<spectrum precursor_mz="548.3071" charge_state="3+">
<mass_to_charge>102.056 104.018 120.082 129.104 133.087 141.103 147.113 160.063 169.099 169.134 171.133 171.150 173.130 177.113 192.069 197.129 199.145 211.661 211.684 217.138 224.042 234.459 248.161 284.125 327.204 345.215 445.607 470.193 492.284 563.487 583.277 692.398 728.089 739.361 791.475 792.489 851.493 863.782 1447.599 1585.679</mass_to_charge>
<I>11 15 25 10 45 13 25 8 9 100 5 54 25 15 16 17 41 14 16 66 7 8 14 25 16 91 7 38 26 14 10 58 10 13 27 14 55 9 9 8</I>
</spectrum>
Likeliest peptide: VVAPADGEIVSIFPTK
Probability correct: 99%
PTMs: none; Chemical formula: C76H123N17O23; Precursor mass error: +1.0 ppm; Matched intensity: 49%; Species: Bacillus subtilis; Order not shown by the fragments: A3-E8, S11-I12
Fragment annotation:
mz,ion
147.113,y1
248.161,y2
345.215,y3
492.284,y4
692.398,y6
791.475,y7
199.145,b2
739.361,b8
129.104,y1-H2O
327.204,y3-H2O
171.150,a2
284.125,PAD internal
470.193,PADGE internal
583.277,PADGEI internal
102.056,imm(E)
120.082,imm(F)

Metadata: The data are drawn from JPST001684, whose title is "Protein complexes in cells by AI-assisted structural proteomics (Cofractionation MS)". Sample: Bacillus subtilis subsp. subtilis str. 168. Proteins were cut into peptides with trypsin. Acquisition instrument: Q Exactive.